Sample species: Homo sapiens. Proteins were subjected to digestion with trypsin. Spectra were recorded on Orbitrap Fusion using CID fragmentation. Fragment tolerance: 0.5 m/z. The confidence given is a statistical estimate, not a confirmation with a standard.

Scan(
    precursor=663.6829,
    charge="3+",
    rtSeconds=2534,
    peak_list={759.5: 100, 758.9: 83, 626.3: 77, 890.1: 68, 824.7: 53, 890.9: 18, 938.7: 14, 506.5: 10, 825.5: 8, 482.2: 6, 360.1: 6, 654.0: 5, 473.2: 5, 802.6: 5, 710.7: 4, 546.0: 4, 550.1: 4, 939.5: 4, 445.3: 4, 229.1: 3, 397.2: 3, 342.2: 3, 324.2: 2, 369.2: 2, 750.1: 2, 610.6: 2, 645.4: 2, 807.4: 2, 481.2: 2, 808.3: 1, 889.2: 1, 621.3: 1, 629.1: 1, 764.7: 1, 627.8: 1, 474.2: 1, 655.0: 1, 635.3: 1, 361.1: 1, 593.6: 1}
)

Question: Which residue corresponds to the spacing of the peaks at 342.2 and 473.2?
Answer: That is a gap of 131.0, so it matches methionine (M) (residue mass 131.0).

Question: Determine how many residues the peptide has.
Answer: Residues: 17.

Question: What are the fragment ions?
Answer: y9(2+) at 546.0, y11(2+) +SE at 654.0, y12(2+) +L at 710.7, y13(2+) +P at 758.9, y14(2+) +M at 824.7, y15(2+) +M at 890.1, y16(2+) +P at 938.7, y16(3+) at 626.3, b3 +LPM at 342.2, b4 +M at 473.2, y13-18(2+) at 750.1, b3-18 at 324.2, a4 at 445.3, b4 13C at 474.2

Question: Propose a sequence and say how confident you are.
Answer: LPMMPLSEEAIRPYVSR (99%)

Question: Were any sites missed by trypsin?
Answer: Zero missed sites.

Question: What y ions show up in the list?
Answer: y9, y11, y12, y13, y14, y15 and y16.

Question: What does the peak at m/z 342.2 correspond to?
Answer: m/z 342.2 is assigned as b3, that is, the first 3 residues (LPM), charge 1+.

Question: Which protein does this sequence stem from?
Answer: Collagen alpha-4(IV) chain (COL4A4, P53420), residues 1549 to 1565.